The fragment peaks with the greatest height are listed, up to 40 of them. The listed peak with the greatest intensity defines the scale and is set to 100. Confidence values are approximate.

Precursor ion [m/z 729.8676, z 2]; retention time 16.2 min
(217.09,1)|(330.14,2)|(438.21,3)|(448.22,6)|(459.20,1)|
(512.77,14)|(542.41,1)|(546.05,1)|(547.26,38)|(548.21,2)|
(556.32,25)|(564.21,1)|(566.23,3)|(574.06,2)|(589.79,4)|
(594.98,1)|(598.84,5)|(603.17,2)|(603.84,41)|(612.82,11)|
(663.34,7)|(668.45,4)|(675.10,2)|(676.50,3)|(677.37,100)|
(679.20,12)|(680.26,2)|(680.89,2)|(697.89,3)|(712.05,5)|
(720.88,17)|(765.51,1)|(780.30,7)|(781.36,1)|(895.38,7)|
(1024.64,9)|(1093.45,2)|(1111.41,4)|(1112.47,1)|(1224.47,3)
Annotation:
- b2, 438.21
- b3, 566.23
- b6, 895.38
- b6^2, 448.22
- b7, 1024.64
- b7^2, 512.77
- b8, 1111.41
- b8^2, 556.32
- b9, 1224.47
- b9^2, 612.82
- b10^2, 677.37
- b8-H2O^2, 547.26
- b9-H2O^2, 603.84
- y6 or b4, 679.20
- precursor-H2O^2, 720.88
- b8 M+1, 1112.47
Proposed peptide: (tmt)-AHQITDESLES
Conf.: 99%
Alternative assignments: none in contention
Modifications: a TMT 6/10/11-plex tag on the N-terminus | Molecular formula: C58[13C]4H100N15[15N]O24 | Calculated monoisotopic mass: 1457.7201 Da | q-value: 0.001 | Termini: one end was not made by the enzyme | Order not shown by the fragments: A1-H2, I4-D6

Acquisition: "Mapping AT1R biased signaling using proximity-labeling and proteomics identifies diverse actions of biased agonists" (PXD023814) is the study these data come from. This sample is of Homo sapiens origin. The proteins had been digested by trypsin. The fragmentation method was CID. Fragment masses are of low resolution, good to about 0.5 m/z.